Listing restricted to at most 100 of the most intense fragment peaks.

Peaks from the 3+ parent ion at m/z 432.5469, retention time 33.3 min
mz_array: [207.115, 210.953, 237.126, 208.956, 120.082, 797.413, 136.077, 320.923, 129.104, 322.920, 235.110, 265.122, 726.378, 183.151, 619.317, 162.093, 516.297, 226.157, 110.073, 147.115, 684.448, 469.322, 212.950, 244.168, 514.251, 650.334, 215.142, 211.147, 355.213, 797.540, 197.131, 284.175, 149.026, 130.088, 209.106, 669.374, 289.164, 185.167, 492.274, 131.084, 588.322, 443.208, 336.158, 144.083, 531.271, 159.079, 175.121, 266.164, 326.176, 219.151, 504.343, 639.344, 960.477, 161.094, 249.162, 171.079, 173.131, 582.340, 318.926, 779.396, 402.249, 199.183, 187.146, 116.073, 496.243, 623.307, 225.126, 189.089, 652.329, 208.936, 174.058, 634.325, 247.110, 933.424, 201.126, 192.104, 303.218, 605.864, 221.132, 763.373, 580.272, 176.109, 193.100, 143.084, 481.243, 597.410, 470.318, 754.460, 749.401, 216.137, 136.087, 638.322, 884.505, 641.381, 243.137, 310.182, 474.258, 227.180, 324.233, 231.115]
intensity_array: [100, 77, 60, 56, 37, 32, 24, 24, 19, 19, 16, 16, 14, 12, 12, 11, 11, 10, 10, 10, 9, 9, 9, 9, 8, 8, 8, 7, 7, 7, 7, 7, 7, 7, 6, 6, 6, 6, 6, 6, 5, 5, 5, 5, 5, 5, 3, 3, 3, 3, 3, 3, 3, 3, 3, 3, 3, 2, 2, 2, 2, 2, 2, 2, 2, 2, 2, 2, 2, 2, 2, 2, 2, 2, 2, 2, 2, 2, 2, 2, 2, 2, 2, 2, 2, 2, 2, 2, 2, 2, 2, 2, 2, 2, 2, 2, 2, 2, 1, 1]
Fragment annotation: 147.115 [y1 +K], 284.175 [y2 +H], 355.213 [y3 +A], 492.274 [y4 +H], 639.344 [y5 +F], 726.378 [y6 +S], 797.413 [y7 +A], 960.477 [y8 +Y], 531.271 [y9++ +T], 235.110 [b2 +SF], 336.158 [b3 +T], 129.104 [y1-H2O], 130.088 [y1-NH3], 266.164 [y2-H2O], 779.396 [y7-H2O], 207.115 [a2], 443.208 [internal-ASFH], 110.073 [Imm-H], 120.082 [Imm-F], 136.077 [Imm-Y]
Sequence: SFTYASFHAHK
Match confidence: 99%
Formula: C61H82N16O16; Calculated monoisotopic mass: 1294.6095 Da; Bond coverage: 9 of 10; Protein match: Potassium channel subfamily T member 2 (KCNT2, Q6UVM3); Protein positions: 507-517; Protein's organism: Homo sapiens; Neutral mass: 1294.619 Da

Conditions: Sample from Homo sapiens. Protein digestion was performed with trypsin. Note that fragmentation was by HCD.